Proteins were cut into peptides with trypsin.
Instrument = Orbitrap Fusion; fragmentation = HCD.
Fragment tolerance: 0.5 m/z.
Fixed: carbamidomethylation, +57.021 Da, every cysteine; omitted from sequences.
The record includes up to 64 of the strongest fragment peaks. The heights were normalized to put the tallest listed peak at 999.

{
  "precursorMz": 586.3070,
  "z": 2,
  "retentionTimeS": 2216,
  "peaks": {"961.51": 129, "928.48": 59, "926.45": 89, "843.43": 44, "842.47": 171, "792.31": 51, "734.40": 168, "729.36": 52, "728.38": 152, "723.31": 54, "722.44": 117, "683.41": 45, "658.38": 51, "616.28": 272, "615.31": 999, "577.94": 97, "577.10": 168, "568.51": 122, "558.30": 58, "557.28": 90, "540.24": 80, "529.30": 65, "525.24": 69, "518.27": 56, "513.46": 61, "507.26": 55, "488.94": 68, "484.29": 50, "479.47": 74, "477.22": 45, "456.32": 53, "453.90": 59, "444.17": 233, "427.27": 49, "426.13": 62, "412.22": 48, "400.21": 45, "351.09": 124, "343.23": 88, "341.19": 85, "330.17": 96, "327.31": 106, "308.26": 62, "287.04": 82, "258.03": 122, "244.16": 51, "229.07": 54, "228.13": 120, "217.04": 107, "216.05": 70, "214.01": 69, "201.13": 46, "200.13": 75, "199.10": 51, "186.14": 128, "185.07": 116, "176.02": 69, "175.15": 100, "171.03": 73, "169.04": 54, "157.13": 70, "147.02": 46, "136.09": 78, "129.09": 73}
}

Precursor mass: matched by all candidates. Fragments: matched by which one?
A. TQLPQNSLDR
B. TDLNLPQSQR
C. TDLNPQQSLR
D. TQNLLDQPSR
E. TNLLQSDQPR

B; TDLNLPQSQR.

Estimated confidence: high
Explained peaks: 157.13 y1-H2O, 175.15 y1, 199.10 b2-H2O, 217.04 b2, 308.26 y5++, 330.17 b3, 426.13 b4-H2O, 444.17 b4, 518.27 y4, 529.30 a5, 540.24 b5-NH3, 557.28 b5, 577.10 precursor-H2O++, 615.31 y5, 616.28 y5 13C, 728.38 y6, 729.36 y6 13C, 842.47 y7, 843.43 y7 13C